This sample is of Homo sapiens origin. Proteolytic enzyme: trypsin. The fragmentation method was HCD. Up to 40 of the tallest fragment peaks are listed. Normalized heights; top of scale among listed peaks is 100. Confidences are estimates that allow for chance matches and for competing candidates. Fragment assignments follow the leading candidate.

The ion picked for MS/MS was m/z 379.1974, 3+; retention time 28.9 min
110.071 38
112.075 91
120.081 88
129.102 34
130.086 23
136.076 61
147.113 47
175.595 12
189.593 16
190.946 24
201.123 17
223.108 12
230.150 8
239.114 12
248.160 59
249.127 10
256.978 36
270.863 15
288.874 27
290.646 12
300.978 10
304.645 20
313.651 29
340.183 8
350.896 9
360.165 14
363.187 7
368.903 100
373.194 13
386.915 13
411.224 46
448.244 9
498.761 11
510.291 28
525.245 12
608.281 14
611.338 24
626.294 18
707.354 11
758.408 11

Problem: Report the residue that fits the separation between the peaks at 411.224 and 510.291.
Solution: That is a gap of 99.067, so it matches valine (V) (residue mass 99.068).

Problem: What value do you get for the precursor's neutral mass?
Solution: Using (m/z − 1.00728) × 3, the mass is 1134.570 Da.

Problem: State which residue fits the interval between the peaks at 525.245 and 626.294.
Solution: A gap of 101.049 fits threonine (T), residue mass 101.048.

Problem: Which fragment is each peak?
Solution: {"y1": 147.11, "y2": 248.16, "y3": 411.22, "y4": 510.29, "y5": 611.34, "y6": 758.41, "y8^2": 498.76, "b3^2": 189.59, "b4": 525.25, "b5": 626.29, "b5^2": 313.65, "b6^2": 363.19, "y1-H2O": 129.10, "y1-NH3": 130.09, "y2-H2O": 230.15, "b2-H2O": 223.11, "b3-H2O": 360.17, "b5-H2O": 608.28, "b5-H2O^2": 304.65, "b6-H2O": 707.35, "a1": 112.08, "precursor-H2O^3": 373.19, "TV internal": 201.12, "TH internal": 239.11, "immonium H": 110.07, "immonium F": 120.08, "immonium Y": 136.08}

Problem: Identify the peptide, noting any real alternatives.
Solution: (ac)-PTHFTVYTK (0.99)

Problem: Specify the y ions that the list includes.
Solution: y1, y2, y3, y4, y5, y6 and y8.

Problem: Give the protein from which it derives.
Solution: Filamin-B (FLNB, O75369), residues 865 to 873.